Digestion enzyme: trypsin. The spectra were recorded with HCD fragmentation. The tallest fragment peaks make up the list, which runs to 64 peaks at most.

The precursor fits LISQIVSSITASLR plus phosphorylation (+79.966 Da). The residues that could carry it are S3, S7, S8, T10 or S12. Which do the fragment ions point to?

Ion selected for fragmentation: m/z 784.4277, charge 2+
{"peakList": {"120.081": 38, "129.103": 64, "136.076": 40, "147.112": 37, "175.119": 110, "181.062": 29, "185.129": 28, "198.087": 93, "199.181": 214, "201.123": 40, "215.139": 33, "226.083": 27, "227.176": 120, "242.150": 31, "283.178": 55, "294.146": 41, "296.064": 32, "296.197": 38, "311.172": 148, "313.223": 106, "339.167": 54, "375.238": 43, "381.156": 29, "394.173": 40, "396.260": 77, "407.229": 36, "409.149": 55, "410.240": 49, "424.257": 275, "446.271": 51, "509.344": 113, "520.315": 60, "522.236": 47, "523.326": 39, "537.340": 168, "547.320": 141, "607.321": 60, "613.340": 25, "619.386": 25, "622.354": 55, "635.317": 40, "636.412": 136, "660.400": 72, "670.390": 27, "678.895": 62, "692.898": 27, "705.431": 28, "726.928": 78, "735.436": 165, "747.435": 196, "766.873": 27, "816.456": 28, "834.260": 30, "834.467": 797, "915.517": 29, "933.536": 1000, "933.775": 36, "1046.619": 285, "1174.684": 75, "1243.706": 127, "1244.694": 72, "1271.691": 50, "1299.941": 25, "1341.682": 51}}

Ion evidence (y8 at 834.467, y9 at 933.536 and y10 at 1046.619) fits S3, not S7. On the basis of y8 at 834.467, y9 at 933.536 and y10 at 1046.619, the site that fits is S3, not S8. ion(s): y8 at 834.467, y9 at 933.536 and y10 at 1046.619 | fits: S3 | does not fit: T10. It sits on S3: LIS[+79.9663]QIVSSITASLR.

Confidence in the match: high
What each peak is:
933.536: y9
834.467: y8
1046.619: y10
424.257: b4-H3PO4
199.181: a2
747.435: y7
537.340: b5-H3PO4
735.436: parent-H3PO4²⁺
547.320: y5
636.412: b6-H3PO4
1243.706: y12-H3PO4
227.176: b2
175.119: y1
1174.684: y11
660.400: y6
678.895: y13-H3PO4²⁺
607.321: a5
622.354: y12-H3PO4²⁺
409.149: int(IS[+79.9663]Q)
446.271: y4
1341.682: y12
522.236: b4
375.238: y3
635.317: b5
394.173: b3
201.123: int(SI)
296.197: b3-H3PO4
215.139: int(IT)
296.064: int(S[+79.9663]Q)
242.150: int(QI)
915.517: y9-H2O
816.456: y8-H2O